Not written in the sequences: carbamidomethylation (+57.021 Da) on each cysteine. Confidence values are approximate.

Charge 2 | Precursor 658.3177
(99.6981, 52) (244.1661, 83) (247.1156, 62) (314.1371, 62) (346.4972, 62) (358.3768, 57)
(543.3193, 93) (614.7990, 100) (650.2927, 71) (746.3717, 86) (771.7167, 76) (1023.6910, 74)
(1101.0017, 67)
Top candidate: SPEQQQENLSR, probability 0.90
Mods: none; Molecular formula: C52H86N18O22; Monoisotopic mass: 1314.6164 Da; Mass error: +3.4 ppm; Intensity explained: 26%; Bond coverage: 3 of 10; Observed mass: 1314.621 Da
Ions assigned:
mz,ion
314.1371,b(3)
614.7990,y(10)(2+)
746.3717,y(6)

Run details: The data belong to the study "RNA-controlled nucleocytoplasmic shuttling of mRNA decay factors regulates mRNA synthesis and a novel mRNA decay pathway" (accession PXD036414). Source species: Saccharomyces cerevisiae. Sample details: treatment: anti-FLAG pull-down (bait Xrn1-FLAG); extract: SDS-PAGE in-gel tryptic digest. Digestion was done with trypsin. Run on Q Exactive, fragmented with HCD.